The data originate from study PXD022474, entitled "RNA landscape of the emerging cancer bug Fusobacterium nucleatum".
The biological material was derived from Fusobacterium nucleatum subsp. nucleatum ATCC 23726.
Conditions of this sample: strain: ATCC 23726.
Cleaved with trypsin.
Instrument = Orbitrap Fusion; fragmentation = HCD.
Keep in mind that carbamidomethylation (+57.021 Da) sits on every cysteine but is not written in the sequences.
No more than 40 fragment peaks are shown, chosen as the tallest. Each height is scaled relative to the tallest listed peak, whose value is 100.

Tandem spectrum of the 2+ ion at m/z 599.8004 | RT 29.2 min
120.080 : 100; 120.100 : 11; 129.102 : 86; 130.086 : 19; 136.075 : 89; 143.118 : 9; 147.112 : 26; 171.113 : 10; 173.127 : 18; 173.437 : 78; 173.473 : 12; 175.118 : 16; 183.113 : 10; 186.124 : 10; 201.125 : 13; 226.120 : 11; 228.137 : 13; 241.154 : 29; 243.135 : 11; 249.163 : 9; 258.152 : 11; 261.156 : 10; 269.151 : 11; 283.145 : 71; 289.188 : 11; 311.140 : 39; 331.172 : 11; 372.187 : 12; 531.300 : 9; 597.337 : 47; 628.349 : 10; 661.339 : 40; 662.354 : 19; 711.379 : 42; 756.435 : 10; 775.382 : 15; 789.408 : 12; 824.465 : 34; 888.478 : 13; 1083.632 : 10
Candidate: FYINPIEM(+15.99)R
Chance of being right: 0.70
Other contenders: something unlisted (confidence 0.30)
Observed mass: 1197.586 Da
Fragment assignments: immonium F (120.080), immonium Y (136.075), y1 (175.118), a2 (283.145), b2 (311.140), y5++ (331.172), y5-CH4SO (597.337), y5 (661.339), y6-CH4SO (711.379), y6 (775.382), y7-CH4SO (824.465), y7 (888.478)